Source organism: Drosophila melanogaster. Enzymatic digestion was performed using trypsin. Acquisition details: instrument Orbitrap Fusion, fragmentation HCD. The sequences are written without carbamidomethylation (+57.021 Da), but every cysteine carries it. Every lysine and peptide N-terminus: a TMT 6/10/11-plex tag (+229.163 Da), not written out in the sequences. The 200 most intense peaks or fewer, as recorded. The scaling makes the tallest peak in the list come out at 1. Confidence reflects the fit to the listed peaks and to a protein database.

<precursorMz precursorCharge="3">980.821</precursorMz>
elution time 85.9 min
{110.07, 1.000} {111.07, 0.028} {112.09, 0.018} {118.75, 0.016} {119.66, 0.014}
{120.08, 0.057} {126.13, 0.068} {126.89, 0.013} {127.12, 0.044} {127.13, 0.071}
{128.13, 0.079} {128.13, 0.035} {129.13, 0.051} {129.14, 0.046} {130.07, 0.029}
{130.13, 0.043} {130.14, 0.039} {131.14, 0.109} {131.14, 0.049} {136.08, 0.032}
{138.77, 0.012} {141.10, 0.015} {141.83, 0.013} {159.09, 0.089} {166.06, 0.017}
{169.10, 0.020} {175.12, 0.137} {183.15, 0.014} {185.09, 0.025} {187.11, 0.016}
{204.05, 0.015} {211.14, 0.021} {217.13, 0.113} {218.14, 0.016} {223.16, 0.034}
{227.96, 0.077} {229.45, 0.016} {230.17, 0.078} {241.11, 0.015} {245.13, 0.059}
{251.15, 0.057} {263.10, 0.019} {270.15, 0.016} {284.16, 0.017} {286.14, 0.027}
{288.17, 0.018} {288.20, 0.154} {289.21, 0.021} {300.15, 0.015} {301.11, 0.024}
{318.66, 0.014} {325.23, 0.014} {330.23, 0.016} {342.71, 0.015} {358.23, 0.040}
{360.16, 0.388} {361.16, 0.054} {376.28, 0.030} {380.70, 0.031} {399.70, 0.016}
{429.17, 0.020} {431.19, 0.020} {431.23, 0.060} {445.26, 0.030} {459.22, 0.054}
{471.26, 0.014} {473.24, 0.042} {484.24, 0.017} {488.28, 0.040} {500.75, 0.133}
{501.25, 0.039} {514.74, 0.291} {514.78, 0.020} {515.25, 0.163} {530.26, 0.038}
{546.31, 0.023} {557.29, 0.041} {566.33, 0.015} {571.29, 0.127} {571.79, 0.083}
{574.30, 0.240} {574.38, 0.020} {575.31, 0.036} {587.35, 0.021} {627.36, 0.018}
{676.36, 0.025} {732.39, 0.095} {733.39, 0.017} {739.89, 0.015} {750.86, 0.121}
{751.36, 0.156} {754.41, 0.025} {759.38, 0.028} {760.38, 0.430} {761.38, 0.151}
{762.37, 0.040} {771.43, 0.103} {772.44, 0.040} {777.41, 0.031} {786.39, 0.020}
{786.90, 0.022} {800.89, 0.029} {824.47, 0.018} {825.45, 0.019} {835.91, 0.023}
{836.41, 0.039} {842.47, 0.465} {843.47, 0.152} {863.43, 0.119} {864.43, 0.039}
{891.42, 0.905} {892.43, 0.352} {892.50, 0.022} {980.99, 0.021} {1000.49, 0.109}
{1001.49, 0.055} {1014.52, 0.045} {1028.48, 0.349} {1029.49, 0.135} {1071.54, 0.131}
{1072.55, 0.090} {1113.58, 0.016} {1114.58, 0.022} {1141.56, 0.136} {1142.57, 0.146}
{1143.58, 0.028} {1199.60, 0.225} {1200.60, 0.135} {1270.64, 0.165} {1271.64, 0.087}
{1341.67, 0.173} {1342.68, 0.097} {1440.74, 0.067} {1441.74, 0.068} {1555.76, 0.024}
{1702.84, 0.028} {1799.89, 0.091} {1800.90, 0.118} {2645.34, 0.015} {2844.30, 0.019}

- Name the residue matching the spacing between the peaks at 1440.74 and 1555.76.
  Subtraction gives 115.02, which matches the residue mass of aspartate (D) (115.03).

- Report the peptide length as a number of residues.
  Residue count: 26.

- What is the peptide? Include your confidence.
  QSEWMHLPFDVAAGAGGDAPSVAELR (99%)

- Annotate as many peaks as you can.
  110.07 (imm(H)); 111.07 (imm(H) M+1); 112.09 (imm(R-NH3)); 120.08 (imm(F)); 126.13 (reporter); 127.12 (reporter); 127.13 (reporter); 128.13 (reporter); 128.13 (reporter); 129.13 (reporter); 129.14 (reporter); 130.13 (reporter); 130.14 (reporter); 131.14 (reporter); 131.14 (reporter); 141.10 (internal AP-CO); 159.09 (imm(W)); 169.10 (internal AP); 175.12 (y1+); 183.15 (internal LP-CO); 185.09 (internal PS); 187.11 (internal SV); 211.14 (internal LP); 217.13 (internal PF-CO); 218.14 (internal PF-CO M+1); 223.16 (internal HL-CO); 230.17 (cleaved tag); 245.13 (internal PF); 251.15 (internal HL); 263.10 (internal FD); 284.16 (internal PSV); 286.14 (internal DVA); 288.20 (y2+); 289.21 (y2+ M+1); 300.15 (internal VAE); 301.11 (internal AGGD); 330.23 (a1+); 358.23 (b1+); 360.16 (internal PFD); 361.16 (internal PFD M+1); 445.26 (b2+); 459.22 (internal PFDV); 471.26 (y4-NH3+); 473.24 (internal LPFD); 484.24 (internal PSVAE); 488.28 (y4+); 514.74 (b6++); 515.25 (b6++ M+1); 530.26 (internal PFDVA); 546.31 (a3+); 571.29 (b7++); 571.79 (b7++ M+1); 574.30 (b3+); 575.31 (b3+ M+1); 587.35 (y5+); 732.39 (a4+); 733.39 (a4+ M+1); 750.86 (b10++); 751.36 (b10++ M+1); 754.41 (y7-NH3+); 760.38 (b4+); 761.38 (b4+ M+1); 771.43 (y7+); 772.44 (y7+ M+1); 824.47 (y8-H2O+); 825.45 (y8-NH3+); 835.91 (b12++); 836.41 (b12++ M+1); 842.47 (y8+); 843.47 (y8+ M+1); 863.43 (a5+); 864.43 (a5+ M+1); 891.42 (b5+); 892.43 (b5+ M+1); 1000.49 (a6+); 1001.49 (a6+ M+1); 1014.52 (y10+); 1028.48 (b6+); 1029.49 (b6+ M+1); 1071.54 (y11+); 1072.55 (y11+ M+1); 1113.58 (a7+); 1114.58 (a7+ M+1); 1141.56 (b7+); 1142.57 (y12+); 1143.58 (y12+ M+1); 1199.60 (y13+); 1200.60 (y13+ M+1); 1270.64 (y14+); 1271.64 (y14+ M+1); 1341.67 (y15+); 1342.68 (y15+ M+1); 1440.74 (y16+); 1441.74 (y16+ M+1); 1555.76 (y17+); 1702.84 (y18+); 1799.89 (y19+); 1800.90 (y19+ M+1)

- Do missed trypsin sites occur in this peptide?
  No site was missed.

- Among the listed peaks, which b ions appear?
  b1, b2, b3, b4, b5, b6, b7, b10 and b12.

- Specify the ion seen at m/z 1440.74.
  m/z: 1440.74 | Ion: y16+ | Description: the last 16 residues (VAAGAGGDAPSVAELR), charge 1+